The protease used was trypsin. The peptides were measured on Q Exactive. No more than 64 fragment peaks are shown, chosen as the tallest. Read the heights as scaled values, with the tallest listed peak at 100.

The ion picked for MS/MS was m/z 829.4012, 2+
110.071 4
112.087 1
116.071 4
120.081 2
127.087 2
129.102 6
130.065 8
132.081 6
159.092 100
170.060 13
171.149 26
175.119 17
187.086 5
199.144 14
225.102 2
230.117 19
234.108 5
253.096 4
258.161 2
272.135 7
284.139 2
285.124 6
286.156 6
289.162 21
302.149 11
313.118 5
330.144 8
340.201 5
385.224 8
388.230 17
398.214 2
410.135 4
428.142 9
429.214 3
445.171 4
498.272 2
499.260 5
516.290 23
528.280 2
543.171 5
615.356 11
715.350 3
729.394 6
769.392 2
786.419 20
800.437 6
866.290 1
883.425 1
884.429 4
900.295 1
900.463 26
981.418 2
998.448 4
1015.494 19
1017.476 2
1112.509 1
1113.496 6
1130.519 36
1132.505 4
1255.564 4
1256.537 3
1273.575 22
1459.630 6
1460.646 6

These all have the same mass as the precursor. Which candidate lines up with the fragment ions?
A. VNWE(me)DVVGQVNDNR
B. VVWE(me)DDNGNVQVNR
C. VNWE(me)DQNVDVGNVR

B, VVWE(me)DDNGNVQVNR.

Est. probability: 90%
Assignments: imm. W (159.092), y10 (1130.519), a2 (171.149), y8 (900.463), y4 (516.290), y11 (1273.575), y2 (289.162), y7 (786.419), y9 (1015.494), y3 (388.230), y1 (175.119), b2 (199.144), y5 (615.356), internal WE(me)-CO (302.149), b3 (385.224), internal WE(me) (330.144), y2-NH3 (272.135), y10-NH3 (1113.496), internal VW (286.156), y6 (729.394), y4-NH3 (499.260), internal WE(me)D (445.171), y11-H2O (1255.564), internal VWE(me) (429.214), y7-NH3 (769.392), b4 (528.280), internal VW-CO (258.161), y10-H2O (1112.509), imm. R-NH3 (112.087)